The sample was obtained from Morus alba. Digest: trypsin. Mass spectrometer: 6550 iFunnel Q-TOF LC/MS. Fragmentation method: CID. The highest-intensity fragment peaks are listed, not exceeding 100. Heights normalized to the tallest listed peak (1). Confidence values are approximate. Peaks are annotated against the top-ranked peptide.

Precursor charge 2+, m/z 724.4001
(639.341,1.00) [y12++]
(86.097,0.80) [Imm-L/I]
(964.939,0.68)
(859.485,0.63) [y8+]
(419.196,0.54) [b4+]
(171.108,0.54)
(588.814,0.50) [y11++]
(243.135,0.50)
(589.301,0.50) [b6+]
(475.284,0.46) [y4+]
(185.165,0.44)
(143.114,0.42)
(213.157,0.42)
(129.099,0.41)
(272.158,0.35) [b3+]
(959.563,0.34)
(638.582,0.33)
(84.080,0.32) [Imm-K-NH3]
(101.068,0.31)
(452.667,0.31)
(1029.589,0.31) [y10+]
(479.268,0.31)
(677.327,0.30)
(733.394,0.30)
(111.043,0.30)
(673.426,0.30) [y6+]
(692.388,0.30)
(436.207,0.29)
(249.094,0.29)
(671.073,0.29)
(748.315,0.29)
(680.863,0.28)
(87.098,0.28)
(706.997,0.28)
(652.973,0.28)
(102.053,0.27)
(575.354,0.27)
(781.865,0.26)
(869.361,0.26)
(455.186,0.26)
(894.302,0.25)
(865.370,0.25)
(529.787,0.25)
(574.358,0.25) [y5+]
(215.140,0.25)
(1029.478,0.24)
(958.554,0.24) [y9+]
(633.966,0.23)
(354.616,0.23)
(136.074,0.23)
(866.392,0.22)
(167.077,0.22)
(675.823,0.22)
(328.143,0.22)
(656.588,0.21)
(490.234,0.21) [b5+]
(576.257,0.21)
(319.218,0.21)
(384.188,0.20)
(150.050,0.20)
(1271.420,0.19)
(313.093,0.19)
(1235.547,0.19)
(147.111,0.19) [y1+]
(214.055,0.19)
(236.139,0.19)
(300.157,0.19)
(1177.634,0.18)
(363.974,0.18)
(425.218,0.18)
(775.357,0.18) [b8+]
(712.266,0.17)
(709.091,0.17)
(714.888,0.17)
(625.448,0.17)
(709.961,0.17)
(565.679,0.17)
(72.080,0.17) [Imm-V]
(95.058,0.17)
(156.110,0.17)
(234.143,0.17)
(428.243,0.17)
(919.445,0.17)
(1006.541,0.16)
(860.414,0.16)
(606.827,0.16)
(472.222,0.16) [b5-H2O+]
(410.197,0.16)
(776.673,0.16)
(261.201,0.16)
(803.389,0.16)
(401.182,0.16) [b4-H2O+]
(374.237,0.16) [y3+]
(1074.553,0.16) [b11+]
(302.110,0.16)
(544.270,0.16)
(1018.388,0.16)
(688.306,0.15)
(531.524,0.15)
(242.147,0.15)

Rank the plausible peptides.
GITM(+15.99)AVDAVVTNLK (secure)